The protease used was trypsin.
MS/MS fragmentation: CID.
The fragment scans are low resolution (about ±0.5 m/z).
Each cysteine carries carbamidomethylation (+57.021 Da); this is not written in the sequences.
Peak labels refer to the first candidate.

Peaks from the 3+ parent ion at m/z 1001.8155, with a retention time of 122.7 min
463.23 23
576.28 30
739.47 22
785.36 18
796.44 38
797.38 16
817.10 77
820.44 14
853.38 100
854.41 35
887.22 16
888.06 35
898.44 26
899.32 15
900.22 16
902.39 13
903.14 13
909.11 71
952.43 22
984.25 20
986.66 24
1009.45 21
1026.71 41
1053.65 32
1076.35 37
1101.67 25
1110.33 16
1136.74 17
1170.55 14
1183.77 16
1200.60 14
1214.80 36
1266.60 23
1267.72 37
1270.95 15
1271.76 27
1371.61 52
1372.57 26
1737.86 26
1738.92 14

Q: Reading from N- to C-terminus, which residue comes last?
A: Arginine [R].

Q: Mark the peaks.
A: 463.23 [y3 +QCR], 576.28 [y4 +I], 739.47 [y5 +Y], 796.44 [y6 +G], 853.38 [y7 +G], 952.43 [y8 +V], 1009.45 [y9 +G], 1266.60 [y11 +EQ], 817.10 [y15++], 1053.65 [y20++], 1110.33 [y21++ +I], 1183.77 [y22++ +F], 1267.72 [y24++ +PA], 785.36 [b8], 898.44 [b9 +I], 1371.61 [b14], 1737.86 [b18], 1026.71 [b21++ +EQG], 1076.35 [b22++ +V], 1214.80 [b25++ +GGY], 1270.95 [b26++ +I], 797.38 [y6 isotope], 854.41 [y7 isotope], 899.32 [b9 isotope], 1372.57 [b14 isotope], 1738.92 [b18 isotope]

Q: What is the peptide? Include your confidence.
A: QGVANPAFIDGEGDPGLVEQGVGGYIQCR (0.99)

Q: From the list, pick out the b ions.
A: b8, b9, b14, b18, b21, b22, b25 and b26.

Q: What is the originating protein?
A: PDZ domain-containing protein (A0A8W8IEU5), residues 77 to 105; number of other genes with the same peptide: 1.

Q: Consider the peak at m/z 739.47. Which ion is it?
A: The peak at m/z 739.47 is y5: the last 5 residues (YIQCR), charge 1+.

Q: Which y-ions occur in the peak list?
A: y3, y4, y5, y6, y7, y8, y9, y11, y15, y20, y21, y22 and y24.